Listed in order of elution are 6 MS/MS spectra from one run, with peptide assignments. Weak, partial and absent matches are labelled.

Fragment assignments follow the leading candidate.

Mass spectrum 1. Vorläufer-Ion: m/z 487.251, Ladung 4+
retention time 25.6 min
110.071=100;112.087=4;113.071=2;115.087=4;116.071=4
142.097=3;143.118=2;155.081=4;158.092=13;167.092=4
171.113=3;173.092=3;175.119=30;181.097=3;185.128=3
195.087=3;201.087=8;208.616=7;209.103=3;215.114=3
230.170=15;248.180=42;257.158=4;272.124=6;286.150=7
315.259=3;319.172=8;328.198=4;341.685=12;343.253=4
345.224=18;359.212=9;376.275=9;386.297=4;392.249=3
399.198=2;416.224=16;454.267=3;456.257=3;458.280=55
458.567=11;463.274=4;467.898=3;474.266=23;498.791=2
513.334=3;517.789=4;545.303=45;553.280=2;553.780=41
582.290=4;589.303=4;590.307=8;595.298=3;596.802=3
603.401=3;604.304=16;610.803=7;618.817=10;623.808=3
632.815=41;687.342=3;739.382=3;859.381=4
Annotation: no ion series assigned
ID: not identified

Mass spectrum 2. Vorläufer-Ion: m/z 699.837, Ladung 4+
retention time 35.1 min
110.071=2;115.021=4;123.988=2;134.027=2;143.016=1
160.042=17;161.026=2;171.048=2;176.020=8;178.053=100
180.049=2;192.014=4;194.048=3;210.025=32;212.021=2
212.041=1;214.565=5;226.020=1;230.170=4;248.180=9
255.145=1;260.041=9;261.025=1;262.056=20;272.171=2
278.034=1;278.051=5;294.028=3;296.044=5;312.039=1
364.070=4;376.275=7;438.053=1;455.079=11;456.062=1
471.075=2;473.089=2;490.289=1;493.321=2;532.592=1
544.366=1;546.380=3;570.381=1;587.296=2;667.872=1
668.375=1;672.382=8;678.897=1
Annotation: no ion series assigned
ID: no peptide assigned

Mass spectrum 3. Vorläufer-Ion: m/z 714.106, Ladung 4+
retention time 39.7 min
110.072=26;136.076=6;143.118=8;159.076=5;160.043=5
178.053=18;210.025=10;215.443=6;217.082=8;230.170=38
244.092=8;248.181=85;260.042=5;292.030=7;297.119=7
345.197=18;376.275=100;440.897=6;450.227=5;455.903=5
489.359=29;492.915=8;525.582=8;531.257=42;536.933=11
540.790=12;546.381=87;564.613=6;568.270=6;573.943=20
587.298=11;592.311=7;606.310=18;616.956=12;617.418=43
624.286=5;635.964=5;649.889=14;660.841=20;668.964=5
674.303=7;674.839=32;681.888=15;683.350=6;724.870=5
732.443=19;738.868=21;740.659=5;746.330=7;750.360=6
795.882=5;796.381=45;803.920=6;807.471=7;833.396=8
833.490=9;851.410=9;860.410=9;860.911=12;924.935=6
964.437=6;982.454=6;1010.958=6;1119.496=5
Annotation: no ion series assigned
ID: not identified

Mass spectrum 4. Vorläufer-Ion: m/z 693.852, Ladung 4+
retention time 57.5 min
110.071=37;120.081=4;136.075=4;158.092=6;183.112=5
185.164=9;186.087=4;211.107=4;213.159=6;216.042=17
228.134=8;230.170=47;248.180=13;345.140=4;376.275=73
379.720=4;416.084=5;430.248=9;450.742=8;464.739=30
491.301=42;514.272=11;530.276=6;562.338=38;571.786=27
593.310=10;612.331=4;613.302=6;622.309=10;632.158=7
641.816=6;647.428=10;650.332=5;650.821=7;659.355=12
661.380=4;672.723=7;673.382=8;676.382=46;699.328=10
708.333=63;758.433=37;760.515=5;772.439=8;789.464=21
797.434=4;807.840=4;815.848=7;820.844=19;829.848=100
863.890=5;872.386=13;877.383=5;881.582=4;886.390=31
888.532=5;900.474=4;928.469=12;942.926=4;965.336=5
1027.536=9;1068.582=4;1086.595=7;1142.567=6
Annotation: no ion series assigned
ID: no peptide assigned

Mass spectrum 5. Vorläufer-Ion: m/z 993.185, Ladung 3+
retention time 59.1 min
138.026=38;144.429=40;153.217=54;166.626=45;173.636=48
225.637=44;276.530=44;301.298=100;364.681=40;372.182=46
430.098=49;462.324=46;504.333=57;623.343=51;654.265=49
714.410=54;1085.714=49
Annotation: no ion series assigned
ID: none found

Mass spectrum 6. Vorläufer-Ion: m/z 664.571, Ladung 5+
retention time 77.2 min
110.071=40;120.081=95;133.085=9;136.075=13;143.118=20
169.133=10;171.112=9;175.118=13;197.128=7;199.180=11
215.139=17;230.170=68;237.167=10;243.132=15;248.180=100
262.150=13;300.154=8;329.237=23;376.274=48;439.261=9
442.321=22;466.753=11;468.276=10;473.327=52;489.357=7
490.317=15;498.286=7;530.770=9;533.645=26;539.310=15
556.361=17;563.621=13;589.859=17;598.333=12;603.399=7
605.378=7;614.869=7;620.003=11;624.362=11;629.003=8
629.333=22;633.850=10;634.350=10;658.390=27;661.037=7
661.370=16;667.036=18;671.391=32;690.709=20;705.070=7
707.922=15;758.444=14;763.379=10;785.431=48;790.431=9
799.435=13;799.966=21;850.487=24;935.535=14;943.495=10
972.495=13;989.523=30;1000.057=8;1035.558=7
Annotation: no ion series assigned
ID: no confident match

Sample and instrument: Proteolysis was carried out with trypsin.